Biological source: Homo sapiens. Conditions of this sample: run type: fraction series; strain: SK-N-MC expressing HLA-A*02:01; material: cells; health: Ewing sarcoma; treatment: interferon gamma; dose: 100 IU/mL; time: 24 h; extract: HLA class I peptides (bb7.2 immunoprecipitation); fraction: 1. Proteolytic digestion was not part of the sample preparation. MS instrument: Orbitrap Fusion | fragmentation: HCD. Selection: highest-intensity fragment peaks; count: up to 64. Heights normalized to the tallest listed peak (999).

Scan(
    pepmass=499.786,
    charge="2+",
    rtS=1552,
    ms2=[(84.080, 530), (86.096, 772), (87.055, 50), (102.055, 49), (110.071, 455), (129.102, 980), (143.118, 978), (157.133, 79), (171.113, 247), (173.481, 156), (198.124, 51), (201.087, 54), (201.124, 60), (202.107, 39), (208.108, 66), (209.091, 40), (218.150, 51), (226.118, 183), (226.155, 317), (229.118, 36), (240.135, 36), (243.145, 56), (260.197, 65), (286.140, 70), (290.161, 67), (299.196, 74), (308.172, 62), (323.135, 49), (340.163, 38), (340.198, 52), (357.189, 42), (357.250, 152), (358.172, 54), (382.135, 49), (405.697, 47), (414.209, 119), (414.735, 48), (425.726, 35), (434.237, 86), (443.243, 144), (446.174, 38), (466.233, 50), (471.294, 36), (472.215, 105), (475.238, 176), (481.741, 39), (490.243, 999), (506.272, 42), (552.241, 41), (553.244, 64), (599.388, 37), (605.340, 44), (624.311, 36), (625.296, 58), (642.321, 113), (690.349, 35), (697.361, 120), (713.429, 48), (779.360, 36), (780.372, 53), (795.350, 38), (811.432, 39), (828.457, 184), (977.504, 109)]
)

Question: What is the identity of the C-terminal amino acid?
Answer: L/I = leucine or isoleucine.

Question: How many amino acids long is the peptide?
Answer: It contains 9 residues.

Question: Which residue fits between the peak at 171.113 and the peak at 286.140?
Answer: The two peaks differ by 115.027; this matches aspartate (D), residue mass 115.027.

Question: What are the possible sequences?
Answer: GLDNKNPKI (prob. 99%)

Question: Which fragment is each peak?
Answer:
260.197,y2
357.250,y3
471.294,y4
599.388,y5
713.429,y6
828.457,y7
414.735,y7^2
171.113,b2
286.140,b3
642.321,b6
434.237,b8^2
811.432,y7-NH3
624.311,b6-H2O
625.296,b6-NH3
425.726,b8-NH3^2
143.118,a2
340.198,int KNP
357.189,int NKN
358.172,int DNK
472.215,int DNKN
84.080,imm(K-NH3)
86.096,imm(L/I)
87.055,imm(N)

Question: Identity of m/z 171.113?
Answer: Peak m/z 171.113 -> b2: the first 2 residues (GL), charge 1+.

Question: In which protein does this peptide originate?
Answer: Cytoskeleton-associated protein 5 (CKAP5, Q14008), residues 132 to 140.